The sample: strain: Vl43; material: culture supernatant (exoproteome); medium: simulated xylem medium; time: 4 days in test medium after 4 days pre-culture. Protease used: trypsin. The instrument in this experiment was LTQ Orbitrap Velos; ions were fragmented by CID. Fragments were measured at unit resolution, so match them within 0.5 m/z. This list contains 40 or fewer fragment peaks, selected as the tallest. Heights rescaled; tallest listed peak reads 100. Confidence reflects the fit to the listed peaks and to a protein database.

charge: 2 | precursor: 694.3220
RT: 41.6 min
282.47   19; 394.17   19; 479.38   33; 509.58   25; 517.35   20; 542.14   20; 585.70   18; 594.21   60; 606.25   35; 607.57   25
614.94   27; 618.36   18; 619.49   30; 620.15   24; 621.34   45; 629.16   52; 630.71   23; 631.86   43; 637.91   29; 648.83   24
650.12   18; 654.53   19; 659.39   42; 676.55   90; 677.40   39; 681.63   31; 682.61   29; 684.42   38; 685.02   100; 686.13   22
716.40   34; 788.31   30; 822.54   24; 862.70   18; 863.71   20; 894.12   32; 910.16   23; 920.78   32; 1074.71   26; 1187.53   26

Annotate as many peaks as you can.
y5 at 479.38; y6 +D at 594.21; y7 +S at 681.63; y10 +DDY at 1074.71; y11 +L at 1187.53; y12 2+ +S at 637.91; parent-H2O 2+ at 685.02

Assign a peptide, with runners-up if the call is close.
ISLDDYSDAGGFK - confident

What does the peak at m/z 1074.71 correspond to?
The identity of the m/z 1074.71 peak is y10: the last 10 residues (DDYSDAGGFK), charge 1+.

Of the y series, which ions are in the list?
y5, y6, y7, y10, y11 and y12.

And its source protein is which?
Uncharacterized protein (HYQ45_008786, A0A8I3ANY3), residues 118 to 130 (not unique: other genes encoding it, 2).